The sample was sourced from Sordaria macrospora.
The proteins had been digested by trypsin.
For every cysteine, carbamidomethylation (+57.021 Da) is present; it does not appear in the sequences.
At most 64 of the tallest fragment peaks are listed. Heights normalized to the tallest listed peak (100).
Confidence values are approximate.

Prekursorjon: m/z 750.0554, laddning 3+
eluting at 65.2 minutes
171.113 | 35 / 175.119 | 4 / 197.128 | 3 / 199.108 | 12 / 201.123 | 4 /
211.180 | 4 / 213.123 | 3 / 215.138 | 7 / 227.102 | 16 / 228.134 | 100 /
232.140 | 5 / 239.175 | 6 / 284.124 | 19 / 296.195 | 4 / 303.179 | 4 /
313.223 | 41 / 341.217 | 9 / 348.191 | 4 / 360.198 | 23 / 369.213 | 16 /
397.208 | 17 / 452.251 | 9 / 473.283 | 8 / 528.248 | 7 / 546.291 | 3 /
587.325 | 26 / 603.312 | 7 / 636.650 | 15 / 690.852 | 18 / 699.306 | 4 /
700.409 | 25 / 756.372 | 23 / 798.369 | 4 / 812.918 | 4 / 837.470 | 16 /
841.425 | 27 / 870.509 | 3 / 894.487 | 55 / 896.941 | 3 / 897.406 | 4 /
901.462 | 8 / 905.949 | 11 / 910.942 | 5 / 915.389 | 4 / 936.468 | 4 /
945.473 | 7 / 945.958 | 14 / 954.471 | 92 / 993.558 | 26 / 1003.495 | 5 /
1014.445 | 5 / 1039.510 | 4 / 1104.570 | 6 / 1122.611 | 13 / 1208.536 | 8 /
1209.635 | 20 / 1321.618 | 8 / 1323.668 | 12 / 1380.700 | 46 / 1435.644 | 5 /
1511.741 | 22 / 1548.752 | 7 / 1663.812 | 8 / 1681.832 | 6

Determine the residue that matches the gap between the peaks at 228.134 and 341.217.
The separation is 113.083, consistent with leucine or isoleucine (L/I) at residue mass 113.084.

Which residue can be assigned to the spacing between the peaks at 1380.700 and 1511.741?
gap=131.041; residue=methionine (M); residue mass=131.040

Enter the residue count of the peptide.
Residues: 23.

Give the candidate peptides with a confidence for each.
AVGLPEGLMGNSEVGHLNIGAGR (almost certain, 99%)

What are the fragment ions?
171.113 (b2); 175.119 (y1); 199.108 (PE-CO internal); 227.102 (PE internal); 228.134 (b3); 232.140 (y2); 284.124 (PEG internal); 303.179 (y3); 313.223 (a4); 341.217 (b4); 360.198 (y4); 397.208 (GLPE internal); 473.283 (y5); 528.248 (PEGLM internal); 587.325 (y6); 690.852 (y14 2+); 700.409 (y7); 756.372 (y15 2+); 812.918 (y16 2+); 837.470 (y8); 841.425 (y17 2+); 894.487 (y9); 896.941 (y18-H2O 2+); 905.949 (y18 2+); 936.468 (b19-NH3 2+); 945.473 (y19-H2O 2+); 945.958 (y19-NH3 2+); 954.471 (y19 2+); 993.558 (y10); 1039.510 (b11); 1122.611 (y11); 1209.635 (y12); 1323.668 (y13); 1380.700 (y14); 1511.741 (y15); 1548.752 (b16); 1663.812 (y17-H2O); 1681.832 (y17)

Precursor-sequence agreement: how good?
From the calculated m/z, 750.0549, an error of +0.6 ppm follows.

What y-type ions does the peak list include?
y1, y2, y3, y4, y5, y6, y7, y8, y9, y10, y11, y12, y13, y14, y15, y16, y17, y18 and y19.

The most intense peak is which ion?
For m/z 228.134, the assignment is b3: the first 3 residues (AVG), charge 1+.

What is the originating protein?
2,3-bisphosphoglycerate-independent phosphoglycerate mutase (SMACR_03693, A0A8S9A4J1), residues 56 to 78; the same sequence is also encoded elsewhere (other genes: 1).